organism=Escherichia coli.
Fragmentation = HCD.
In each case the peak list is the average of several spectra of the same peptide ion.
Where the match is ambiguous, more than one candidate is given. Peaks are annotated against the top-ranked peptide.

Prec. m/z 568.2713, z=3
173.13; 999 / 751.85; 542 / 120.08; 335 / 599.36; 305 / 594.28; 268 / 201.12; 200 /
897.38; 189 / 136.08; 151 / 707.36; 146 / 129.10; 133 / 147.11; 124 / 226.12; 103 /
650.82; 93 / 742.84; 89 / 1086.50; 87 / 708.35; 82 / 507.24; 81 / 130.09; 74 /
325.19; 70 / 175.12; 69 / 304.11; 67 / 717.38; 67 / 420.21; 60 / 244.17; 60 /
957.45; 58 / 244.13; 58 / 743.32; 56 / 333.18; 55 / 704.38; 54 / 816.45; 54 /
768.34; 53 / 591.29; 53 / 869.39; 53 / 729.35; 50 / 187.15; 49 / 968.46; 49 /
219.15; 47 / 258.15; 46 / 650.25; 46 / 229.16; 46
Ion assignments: y1-H2O at 129.10; y1-NH3 at 130.09; y1 at 147.11; a2 at 173.13; b2 at 201.12; y2-H2O at 258.15; SDT internal at 304.11; y3 at 333.18; y4 at 420.21; y5 at 507.24; y11-H2O++ at 591.29; y6 at 594.28; y12++ at 650.82; y7 at 707.36; y7 isotope at 708.35; y14-H2O++ at 742.84; y14++ at 751.85; a8 at 869.39; b8 at 897.38; y9 at 957.45; y10 at 1086.50
Peptide matches:
1) SLSDTLEEVLSSSGEK plus a sodium ion in place of a proton (+21.982 Da), site not determined, probability 0.99
Protein match: Uncharacterized protein YqjD (yqjD, P64581); Species: Escherichia coli